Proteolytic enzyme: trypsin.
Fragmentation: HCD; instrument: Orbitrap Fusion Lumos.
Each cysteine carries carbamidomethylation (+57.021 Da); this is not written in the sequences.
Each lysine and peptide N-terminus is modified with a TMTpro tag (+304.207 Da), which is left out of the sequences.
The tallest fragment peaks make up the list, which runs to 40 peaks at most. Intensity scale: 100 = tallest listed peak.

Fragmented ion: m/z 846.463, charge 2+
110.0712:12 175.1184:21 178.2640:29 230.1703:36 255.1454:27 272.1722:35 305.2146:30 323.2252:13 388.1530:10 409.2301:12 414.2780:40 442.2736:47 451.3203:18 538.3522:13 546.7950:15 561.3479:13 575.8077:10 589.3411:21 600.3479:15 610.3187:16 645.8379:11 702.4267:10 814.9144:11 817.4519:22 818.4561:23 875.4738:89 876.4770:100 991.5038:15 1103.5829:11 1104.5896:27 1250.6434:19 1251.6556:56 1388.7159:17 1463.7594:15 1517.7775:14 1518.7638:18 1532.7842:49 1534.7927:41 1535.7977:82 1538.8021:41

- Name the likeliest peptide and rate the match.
    HFLDFQGSAIPR, almost certain, 99%

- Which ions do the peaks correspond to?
  y1 +R 175.1184, y2 +P 272.1722, y6 600.3479, y8 +FQ 875.4738, y10 +LD 1103.5829, y11 +F 1250.6434, b1 +H 442.2736, b2 +F 589.3411, b3 +L 702.4267, b4 +D 817.4519, b6++ +FQ 546.7950, y2-NH3 255.1454, a1 414.2780, a2 561.3479, Imm-H 110.0712, cleaved tag 305.2146, b4 iso1 818.4561, y8 iso1 876.4770

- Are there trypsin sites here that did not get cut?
  No.

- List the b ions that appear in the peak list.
  b1, b2, b3, b4 and b6.